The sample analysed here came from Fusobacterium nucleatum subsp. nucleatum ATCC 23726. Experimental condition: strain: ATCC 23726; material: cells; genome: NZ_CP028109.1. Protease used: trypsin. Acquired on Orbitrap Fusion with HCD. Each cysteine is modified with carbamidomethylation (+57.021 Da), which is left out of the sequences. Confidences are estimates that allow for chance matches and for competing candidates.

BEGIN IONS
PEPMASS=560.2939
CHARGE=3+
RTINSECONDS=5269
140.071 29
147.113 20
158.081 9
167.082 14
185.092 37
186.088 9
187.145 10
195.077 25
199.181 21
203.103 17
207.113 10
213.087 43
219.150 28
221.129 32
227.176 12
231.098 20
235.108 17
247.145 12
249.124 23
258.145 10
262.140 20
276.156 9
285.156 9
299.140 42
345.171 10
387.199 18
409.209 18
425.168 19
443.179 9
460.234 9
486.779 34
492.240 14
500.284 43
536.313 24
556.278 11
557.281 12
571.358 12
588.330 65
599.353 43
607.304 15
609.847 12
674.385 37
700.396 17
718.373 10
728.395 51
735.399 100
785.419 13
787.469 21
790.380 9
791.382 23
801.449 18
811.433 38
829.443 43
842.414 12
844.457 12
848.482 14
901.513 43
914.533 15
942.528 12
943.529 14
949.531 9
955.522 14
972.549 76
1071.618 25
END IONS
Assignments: y1 at 147.113, y2 at 276.156, y3++ at 203.103, y5 at 674.385, y6 at 787.469, y7 at 901.513, y8 at 972.549, y8++ at 486.779, y9 at 1071.618, y9++ at 536.313, y10++ at 609.847, b2 at 231.098, y2-H2O at 258.145, y8-NH3 at 955.522, b2-H2O at 213.087, b4-H2O at 443.179, int VAN at 285.156
What it could be:
1. ETETFVANIIREEK, probability 99%
Modified residues: none; Precursor error: +1.5 ppm; Bonds covered: 10 of 13; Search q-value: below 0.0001; Protein match: Tex-like protein N-terminal domain protein (HMPREF0397_1448, D5RE13); Residues: 388-401; Protein's organism: Fusobacterium nucleatum; Precursor neutral mass: 1677.860 Da
Probably mixed in: RTEIVETIFGMRPK (3+, m/z 559.64): b3 at 387.199, b4 at 500.284, y5 at 588.330, b5 at 599.353, b6 at 728.395, y6 at 735.399, b7 at 829.443, y7 at 848.482, b8 at 942.528, y8 at 949.531